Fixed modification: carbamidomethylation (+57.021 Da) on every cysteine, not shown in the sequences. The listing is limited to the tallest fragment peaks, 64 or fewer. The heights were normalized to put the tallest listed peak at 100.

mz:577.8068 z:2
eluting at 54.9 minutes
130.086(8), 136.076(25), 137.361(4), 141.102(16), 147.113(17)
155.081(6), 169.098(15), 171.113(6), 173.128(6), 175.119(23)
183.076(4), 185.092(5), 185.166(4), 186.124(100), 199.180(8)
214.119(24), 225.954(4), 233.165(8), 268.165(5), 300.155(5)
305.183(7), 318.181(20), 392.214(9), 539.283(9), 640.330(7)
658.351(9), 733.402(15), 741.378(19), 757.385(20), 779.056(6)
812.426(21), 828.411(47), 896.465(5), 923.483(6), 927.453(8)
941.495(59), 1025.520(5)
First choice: NVLSTTFSGTK
Confidence: 99%
Chemical formula: C50H83N13O18
Theoretical neutral mass: 1153.5979 Da
Error: +1.0 ppm
Species: Cajanus cajan
Precursor neutral mass: 1153.599 Da
Residues whose order the peaks leave open: N1-V2, G9-T10
Marked peaks: 130.086 (y1-NH3); 147.113 (y1); 186.124 (a2); 214.119 (b2); 305.183 (y3); 392.214 (y4); 539.283 (y5); 640.330 (y6); 741.378 (y7); 828.411 (y8); 923.483 (y9-H2O); 941.495 (y9)

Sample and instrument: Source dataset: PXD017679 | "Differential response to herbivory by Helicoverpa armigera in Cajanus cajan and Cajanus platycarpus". Sample: Cajanus cajan. Experimental condition: material: leaf. Protease for the digest: trypsin. The instrument was Q Exactive HF.